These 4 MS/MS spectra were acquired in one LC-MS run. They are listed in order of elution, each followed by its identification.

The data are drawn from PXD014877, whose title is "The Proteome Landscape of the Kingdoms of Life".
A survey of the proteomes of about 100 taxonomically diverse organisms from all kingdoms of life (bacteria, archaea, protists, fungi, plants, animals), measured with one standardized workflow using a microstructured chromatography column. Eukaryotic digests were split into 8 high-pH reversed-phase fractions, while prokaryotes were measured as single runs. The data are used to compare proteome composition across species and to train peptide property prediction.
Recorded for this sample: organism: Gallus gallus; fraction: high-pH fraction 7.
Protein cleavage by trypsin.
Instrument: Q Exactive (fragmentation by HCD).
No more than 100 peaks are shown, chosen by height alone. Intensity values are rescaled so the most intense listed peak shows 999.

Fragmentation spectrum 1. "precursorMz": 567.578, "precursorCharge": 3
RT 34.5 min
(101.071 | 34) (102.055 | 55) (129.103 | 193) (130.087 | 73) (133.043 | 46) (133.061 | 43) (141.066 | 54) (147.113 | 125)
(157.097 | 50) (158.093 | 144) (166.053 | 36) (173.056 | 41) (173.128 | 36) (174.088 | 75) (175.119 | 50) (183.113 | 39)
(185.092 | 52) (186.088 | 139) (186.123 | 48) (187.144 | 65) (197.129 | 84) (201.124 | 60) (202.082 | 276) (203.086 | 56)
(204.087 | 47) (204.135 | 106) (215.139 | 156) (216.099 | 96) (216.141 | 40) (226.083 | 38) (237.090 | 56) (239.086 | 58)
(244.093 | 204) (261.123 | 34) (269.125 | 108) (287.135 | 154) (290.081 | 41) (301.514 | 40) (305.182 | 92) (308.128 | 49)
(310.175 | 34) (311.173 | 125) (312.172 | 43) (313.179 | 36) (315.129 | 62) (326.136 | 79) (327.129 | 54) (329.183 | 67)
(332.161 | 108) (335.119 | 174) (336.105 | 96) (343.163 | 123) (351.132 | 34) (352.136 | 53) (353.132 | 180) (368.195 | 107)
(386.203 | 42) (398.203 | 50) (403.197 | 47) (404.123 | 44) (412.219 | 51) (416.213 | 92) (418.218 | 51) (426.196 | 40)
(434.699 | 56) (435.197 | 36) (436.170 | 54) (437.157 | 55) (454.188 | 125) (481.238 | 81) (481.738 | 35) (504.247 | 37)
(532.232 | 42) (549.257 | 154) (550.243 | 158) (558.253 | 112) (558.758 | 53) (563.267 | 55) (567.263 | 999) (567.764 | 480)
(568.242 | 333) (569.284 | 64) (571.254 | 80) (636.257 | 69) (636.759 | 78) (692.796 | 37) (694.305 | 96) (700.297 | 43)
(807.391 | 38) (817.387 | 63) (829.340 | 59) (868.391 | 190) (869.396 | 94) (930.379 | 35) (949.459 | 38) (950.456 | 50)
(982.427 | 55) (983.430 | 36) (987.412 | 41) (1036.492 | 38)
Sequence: NAEIC[Carbamidomethyl]ENPSDHQER at M+2
Confidence: probable
Could also be: none
Peak labels: 868.391: y7 | 287.135: a3 | 158.093: a2 | 186.088: b2 | 869.396: y7 13C | 636.759: y10^2 13C | 636.257: y10^2 | 569.284: y4 | 315.129: b3 | 434.699: y7^2 | 982.427: y8 | 102.055: immonium E | 175.119: y1 | 133.043: immonium C(cam) | 692.796: y11^2 | 435.197: y7^2 13C | 983.430: y8 13C | 101.071: immonium Q

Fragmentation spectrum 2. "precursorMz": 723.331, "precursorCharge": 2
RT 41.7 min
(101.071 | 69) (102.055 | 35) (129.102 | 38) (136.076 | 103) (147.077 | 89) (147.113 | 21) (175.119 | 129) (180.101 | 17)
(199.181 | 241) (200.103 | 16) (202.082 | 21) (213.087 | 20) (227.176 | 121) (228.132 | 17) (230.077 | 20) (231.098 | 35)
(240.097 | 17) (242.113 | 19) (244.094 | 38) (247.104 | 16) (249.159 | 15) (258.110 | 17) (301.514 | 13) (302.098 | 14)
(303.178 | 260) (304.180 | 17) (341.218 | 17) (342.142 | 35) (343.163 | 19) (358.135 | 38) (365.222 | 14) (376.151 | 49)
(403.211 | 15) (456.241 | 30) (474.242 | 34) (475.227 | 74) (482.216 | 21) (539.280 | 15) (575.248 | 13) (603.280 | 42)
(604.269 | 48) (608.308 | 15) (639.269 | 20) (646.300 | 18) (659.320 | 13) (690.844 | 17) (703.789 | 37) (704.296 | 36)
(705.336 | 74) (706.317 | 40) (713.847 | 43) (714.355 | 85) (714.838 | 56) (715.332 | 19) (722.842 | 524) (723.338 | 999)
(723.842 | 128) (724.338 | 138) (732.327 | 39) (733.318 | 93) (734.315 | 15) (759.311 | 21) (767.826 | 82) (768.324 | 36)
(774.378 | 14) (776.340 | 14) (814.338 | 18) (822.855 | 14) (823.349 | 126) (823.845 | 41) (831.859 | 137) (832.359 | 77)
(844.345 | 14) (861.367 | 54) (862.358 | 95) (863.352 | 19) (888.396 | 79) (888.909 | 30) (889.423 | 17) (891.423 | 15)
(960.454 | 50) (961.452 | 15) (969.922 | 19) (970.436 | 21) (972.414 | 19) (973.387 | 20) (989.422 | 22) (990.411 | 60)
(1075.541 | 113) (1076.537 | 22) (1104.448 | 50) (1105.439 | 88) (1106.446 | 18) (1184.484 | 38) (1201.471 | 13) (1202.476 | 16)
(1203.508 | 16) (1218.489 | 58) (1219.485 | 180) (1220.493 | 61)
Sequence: LLNDQEEEGN[Deamidated]QR
Confidence: probable
Could also be: none
Peak labels: 303.178: y2 | 199.181: a2 | 1219.485: y10 | 175.119: y1 | 227.176: b2 | 862.358: y7 | 733.318: y6 | 1105.439: y9 | 475.227: y4 | 101.071: immonium Q | 1220.493: y10 13C | 990.411: y8 | 604.269: y5 | 358.135: int(NDQ) | 102.055: immonium E | 456.241: b4 | 973.387: y8-17 | 343.163: int(LND) | 972.414: y8-18 | 1106.446: y9 13C | 304.180: y2 13C | 341.218: b3 | 1202.476: y10-18 13C | 734.315: y6 13C | 302.098: int(EGN[Deamidated]) | 844.345: y7-18 | 1201.471: y10-18

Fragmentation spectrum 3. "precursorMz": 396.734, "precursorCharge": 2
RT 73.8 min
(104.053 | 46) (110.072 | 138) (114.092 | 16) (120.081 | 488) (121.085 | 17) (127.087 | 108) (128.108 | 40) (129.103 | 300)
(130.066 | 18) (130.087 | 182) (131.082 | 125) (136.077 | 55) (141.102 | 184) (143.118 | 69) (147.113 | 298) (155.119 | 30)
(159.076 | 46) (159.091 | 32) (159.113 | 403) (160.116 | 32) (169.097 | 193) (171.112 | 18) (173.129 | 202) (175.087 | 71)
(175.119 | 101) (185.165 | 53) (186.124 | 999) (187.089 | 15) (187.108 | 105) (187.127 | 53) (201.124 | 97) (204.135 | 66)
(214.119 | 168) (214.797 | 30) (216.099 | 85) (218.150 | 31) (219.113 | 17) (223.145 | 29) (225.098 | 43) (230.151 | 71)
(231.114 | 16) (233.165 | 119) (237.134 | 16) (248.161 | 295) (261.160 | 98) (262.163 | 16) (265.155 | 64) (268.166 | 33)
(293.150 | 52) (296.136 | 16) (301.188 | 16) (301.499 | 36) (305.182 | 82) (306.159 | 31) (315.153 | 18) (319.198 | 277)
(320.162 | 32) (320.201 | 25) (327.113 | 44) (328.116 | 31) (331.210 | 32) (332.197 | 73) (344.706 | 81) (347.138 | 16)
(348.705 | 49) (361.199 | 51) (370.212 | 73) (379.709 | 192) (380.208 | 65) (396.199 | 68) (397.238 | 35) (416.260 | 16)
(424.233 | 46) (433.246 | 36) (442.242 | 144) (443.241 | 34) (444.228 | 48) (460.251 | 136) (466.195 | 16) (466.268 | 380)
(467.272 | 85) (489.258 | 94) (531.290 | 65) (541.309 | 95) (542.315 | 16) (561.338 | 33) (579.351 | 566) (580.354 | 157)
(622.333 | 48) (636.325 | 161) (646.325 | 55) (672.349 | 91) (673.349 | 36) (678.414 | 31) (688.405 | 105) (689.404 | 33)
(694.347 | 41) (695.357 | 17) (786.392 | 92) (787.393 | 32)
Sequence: NVLFATK
Confidence: confident
Could also be: none
Peak labels: 186.124: a2 | 579.351: y5 | 120.081: immonium F | 466.268: y4 | 129.103: y1-18 | 147.113: y1 | 248.161: y2 | 319.198: y3 | 130.087: y1-17 | 214.119: b2 | 580.354: y5 13C | 233.165: int(LF-28) | 261.160: int(LF) | 467.272: y4 13C | 332.197: int(LFA) | 230.151: y2-18 | 187.127: a2 13C | 433.246: int(LFAT) | 561.338: y5-18 | 320.162: int(FAT) | 678.414: y6 | 320.201: y3 13C | 121.085: immonium F 13C | 219.113: int(FA) | 262.163: int(LF) 13C | 301.188: y3-18

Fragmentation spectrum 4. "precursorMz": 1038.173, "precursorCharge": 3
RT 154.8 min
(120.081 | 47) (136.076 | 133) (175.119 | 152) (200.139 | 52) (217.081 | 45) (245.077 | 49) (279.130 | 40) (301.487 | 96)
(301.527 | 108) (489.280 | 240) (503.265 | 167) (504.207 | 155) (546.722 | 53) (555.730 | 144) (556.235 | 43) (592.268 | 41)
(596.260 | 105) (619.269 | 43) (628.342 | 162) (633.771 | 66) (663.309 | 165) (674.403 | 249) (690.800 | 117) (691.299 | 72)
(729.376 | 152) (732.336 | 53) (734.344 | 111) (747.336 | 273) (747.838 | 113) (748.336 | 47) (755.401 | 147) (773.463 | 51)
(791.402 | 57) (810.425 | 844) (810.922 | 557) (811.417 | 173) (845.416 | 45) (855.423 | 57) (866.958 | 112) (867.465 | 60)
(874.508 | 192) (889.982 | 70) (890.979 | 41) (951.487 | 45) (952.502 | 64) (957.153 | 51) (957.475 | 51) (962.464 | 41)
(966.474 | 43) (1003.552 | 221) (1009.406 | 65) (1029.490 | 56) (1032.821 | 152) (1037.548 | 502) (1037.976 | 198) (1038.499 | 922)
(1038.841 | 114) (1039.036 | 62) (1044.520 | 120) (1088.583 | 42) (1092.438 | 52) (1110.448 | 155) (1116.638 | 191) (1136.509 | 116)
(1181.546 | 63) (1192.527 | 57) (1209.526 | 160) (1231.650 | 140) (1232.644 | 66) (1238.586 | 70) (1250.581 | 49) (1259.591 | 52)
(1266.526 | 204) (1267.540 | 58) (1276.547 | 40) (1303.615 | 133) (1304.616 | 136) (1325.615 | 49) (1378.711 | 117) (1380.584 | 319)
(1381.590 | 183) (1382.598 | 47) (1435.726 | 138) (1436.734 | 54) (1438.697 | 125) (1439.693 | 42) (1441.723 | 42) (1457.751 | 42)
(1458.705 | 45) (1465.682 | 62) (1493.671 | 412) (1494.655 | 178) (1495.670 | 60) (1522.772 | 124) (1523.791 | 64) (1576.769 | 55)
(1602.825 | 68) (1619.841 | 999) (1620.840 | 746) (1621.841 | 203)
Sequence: DEPLHAAC[Carbamidomethyl]DTVGNLPSGFDLETVK[Carbamidomethyl]SNIR
Confidence: probable
Could also be: none
Peak labels: 1619.841: y14 | 810.425: y14^2 | 1620.840: y14 13C | 810.922: y14^2 13C | 1493.671: b14 | 1380.584: b13 | 747.336: b14^2 | 674.403: y5 | 489.280: y4 | 1003.552: y8 | 1266.526: b12 | 1621.841: y14 13C2 | 874.508: y7 | 1116.638: y9 | 1381.590: b13 13C | 811.417: y14^2 13C2 | 663.309: b6 | 1209.526: b11 | 504.207: int(PSGFD) | 1110.448: b10 | 175.119: y1 | 555.730: b10^2 | 1231.650: y10 | 1303.615: b24-18^2 | 1522.772: y13 | 1378.711: y11 | 690.800: b13^2 | 747.838: b14^2 13C | 866.958: y15^2 | 734.344: b7 | 596.260: b11-18^2 | 691.299: b13^2 13C | 1602.825: y14-17 | 633.771: b12^2 | 1232.644: y10 13C | 1009.406: b9 | 952.502: y17^2 | 1465.682: a14 | 867.465: y15^2 13C | 1267.540: b12 13C | 546.722: b10-18^2 | 1092.438: b10-18 | 773.463: y6 | 245.077: b2 | 748.336: b14^2 13C2 | 120.081: immonium F | 1382.598: b13 13C2 | 217.081: a2 | 556.235: b10^2 13C | 592.268: b5